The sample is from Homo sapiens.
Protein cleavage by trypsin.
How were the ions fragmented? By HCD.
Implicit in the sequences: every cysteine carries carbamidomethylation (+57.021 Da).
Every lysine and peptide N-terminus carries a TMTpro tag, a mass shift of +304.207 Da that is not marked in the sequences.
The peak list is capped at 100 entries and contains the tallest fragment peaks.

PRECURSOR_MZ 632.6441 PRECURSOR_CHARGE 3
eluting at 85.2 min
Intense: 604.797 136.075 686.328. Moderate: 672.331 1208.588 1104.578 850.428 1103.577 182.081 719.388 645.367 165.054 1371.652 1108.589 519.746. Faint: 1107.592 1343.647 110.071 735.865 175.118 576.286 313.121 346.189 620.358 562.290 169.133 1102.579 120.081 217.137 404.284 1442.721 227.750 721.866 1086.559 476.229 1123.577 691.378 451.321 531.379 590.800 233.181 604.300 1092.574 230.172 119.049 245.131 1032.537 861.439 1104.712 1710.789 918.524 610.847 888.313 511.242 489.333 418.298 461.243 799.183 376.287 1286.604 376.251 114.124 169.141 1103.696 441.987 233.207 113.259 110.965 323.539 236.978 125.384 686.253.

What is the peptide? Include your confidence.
{"RDDMESLGYVLMY": 0.99}

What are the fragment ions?
b8^2 604.797, imm. Y 136.075, b9^2 686.328, b8 1208.588, y1 182.081, b9 1371.652, b6^2 519.746, b10^2 735.865, b7^2 576.286, y2 313.121, b3^2 346.189, int LM-CO 217.137, b5^2 476.229, int LM 245.131

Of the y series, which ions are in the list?
y1 and y2.